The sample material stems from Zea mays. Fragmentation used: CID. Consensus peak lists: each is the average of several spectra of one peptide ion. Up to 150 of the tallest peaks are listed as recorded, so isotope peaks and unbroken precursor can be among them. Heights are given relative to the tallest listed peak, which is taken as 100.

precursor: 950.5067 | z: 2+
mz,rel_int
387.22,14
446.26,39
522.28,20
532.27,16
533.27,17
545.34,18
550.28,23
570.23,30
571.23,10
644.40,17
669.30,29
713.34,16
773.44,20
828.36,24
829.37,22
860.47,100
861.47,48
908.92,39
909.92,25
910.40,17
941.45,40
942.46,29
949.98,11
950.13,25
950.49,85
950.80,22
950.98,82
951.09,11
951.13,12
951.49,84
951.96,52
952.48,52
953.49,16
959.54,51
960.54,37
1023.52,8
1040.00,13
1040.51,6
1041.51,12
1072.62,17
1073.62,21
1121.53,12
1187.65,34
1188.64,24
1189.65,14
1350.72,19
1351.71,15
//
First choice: ITATYYDLVSEVVTVAR - secure
Formula: C86H138N20O28 | Monoisotopic mass: 1898.9989 Da | Share of listed intensity explained: 69% | Backbone bonds with an ion: 10 of 16
Peak labels: b4 at 387.22, y4 at 446.26, a5 at 522.28, b5-H2O at 532.27, y5 at 545.34, b5 at 550.28, y6 at 644.40, b6 at 713.34, y7 at 773.44, b7 at 828.36, b7 M+1 at 829.37, y8 at 860.47, y8 M+1 at 861.47, b8 at 941.45, b8 M+1 at 942.46, parent++ at 950.49, parent++ M+1 at 950.98, parent++ M+2 at 951.49, y9 at 959.54, y9 M+1 at 960.54, y10 at 1072.62, y10 M+1 at 1073.62, y11 at 1187.65, y11 M+1 at 1188.64, y11 M+2 at 1189.65, y12 at 1350.72, y12 M+1 at 1351.71